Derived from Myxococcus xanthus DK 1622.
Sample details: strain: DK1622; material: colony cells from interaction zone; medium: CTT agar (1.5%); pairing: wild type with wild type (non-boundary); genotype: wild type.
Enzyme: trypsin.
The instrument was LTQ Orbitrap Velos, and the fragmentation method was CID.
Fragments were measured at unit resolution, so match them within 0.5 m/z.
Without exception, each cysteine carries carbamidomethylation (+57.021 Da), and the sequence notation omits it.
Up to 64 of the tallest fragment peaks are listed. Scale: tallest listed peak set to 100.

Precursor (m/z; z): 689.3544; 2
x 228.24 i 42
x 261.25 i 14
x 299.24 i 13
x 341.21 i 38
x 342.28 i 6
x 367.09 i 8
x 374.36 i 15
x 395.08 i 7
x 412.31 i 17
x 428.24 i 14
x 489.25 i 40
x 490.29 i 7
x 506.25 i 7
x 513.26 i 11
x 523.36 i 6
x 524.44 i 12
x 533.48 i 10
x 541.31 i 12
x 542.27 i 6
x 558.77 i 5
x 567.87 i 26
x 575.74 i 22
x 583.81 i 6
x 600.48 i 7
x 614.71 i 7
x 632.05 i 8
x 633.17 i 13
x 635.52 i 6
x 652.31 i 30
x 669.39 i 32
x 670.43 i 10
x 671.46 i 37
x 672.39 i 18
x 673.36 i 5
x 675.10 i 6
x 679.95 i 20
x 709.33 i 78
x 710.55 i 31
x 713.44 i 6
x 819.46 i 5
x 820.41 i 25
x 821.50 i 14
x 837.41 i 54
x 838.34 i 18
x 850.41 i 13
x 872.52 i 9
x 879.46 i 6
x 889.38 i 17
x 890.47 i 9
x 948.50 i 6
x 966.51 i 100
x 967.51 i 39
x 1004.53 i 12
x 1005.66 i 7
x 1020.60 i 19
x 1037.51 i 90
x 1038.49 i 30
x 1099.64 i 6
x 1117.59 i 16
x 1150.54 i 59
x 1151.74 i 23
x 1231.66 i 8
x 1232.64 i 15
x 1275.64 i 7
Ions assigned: [(261.25, "y2 +NK"), (374.36, "y3 +L"), (489.25, "y4 +D"), (652.31, "y5 +Y"), (709.33, "y6 +G"), (837.41, "y7 +Q"), (966.51, "y8 +E"), (1037.51, "y9 +A"), (1150.54, "y10 +L"), (575.74, "y10++"), (228.24, "b2 +IN"), (341.21, "b3 +L"), (412.31, "b4 +A"), (541.31, "b5 +E"), (669.39, "b6 +Q"), (889.38, "b8 +GY"), (1004.53, "b9 +D"), (1117.59, "b10 +L"), (1231.66, "b11 +N"), (819.46, "y7-H2O"), (820.41, "y7-NH3"), (948.50, "y8-H2O"), (395.08, "b4-NH3"), (523.36, "b5-H2O"), (1099.64, "b10-H2O"), (513.26, "a5"), (490.29, "y4 13C"), (670.43, "b6 13C"), (821.50, "y7-NH3 13C"), (838.34, "y7 13C"), (890.47, "b8 13C"), (967.51, "y8 13C"), (1005.66, "b9 13C"), (1038.49, "y9 13C")]
Suggested sequence: INLAEQGYDLNK
P(correct): 99%
PTMs: none | Formula: C60H96N16O21 | Monoisotopic mass: 1376.6936 Da | Share of listed intensity explained: 71% | Cleavages seen: 10 of 11 | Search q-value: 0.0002 | Protein: Mutual gliding-motility protein MglA (mglA, Q1DB04) | Position in protein: 122-133 | Species: Myxococcus xanthus | Order not fixed by the main ion series: I1-N2